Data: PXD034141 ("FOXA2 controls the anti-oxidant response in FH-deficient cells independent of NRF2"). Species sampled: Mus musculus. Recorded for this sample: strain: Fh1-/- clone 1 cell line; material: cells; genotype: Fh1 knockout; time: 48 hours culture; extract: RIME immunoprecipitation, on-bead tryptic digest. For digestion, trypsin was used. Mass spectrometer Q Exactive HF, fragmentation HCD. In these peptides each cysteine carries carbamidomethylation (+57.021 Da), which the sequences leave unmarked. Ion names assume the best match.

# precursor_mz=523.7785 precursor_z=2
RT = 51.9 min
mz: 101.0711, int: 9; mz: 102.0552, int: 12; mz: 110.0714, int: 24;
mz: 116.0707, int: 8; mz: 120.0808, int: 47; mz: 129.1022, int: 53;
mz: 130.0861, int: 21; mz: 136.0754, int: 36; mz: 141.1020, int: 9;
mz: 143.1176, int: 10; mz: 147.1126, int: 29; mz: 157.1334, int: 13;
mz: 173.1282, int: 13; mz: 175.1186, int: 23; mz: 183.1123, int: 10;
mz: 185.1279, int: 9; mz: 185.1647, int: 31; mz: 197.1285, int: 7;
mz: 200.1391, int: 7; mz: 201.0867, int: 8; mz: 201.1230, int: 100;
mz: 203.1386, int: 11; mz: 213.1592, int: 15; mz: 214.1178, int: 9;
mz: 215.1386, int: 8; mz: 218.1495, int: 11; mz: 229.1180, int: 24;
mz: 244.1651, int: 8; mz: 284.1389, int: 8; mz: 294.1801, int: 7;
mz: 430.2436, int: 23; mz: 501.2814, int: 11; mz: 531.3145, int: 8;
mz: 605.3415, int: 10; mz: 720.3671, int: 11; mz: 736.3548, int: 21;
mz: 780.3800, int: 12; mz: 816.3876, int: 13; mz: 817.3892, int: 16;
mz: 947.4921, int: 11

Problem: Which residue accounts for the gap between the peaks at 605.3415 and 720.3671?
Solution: Here the gap is 115.0256, a match for aspartate (D) with its residue mass of 115.0269.

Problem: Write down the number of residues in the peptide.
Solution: 10 residues in total.

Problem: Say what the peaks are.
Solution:
120.0808	imm. F
129.1022	a2+
175.1186	y1+
214.1178	b3+
605.3415	y5+
720.3671	y6+
947.4921	y9+

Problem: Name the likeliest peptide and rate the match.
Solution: VGGLDFSPVR [high]

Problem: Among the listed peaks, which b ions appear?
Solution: b3.

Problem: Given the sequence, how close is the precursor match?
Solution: The expected m/z is 523.7851, making the error -12.6 ppm.

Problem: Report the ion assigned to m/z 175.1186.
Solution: The ion y1+ gives the peak at m/z 175.1186; it corresponds to the last residue (R), charge 1+.

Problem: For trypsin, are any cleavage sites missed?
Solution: No site was missed.